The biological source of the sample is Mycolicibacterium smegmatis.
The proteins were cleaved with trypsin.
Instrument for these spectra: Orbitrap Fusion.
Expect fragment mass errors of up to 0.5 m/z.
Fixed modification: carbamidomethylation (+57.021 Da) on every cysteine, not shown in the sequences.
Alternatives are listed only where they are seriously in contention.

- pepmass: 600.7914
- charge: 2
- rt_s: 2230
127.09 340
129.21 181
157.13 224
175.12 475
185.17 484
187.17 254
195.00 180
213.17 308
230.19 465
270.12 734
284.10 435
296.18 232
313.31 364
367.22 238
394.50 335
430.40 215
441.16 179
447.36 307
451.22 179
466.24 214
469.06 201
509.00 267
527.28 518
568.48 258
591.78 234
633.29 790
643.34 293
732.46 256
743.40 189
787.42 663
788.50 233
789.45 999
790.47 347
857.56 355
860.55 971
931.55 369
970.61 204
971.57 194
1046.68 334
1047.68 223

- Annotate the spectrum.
  y1 +R = 175.12, y4 +SQG = 447.36, y5 +W = 633.29, y6 +V = 732.46, y7 +G = 789.45, y8 +A = 860.55, y9 +A = 931.55, y9^2 = 466.24, y10 +D = 1046.68, b3 +GPD = 270.12, b6 +AAG = 469.06, b7 +V = 568.48, y1-H2O = 157.13, b6-H2O = 451.22, a2 = 127.09, precursor-H2O^2 = 591.78, y7 13C = 790.47, y10 13C = 1047.68

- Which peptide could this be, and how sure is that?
  GPDAAGVWSQGR
Reliability: 99%

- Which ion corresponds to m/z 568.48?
  m/z 568.48 corresponds to b7, i.e. the first 7 residues (GPDAAGV), charge 1+.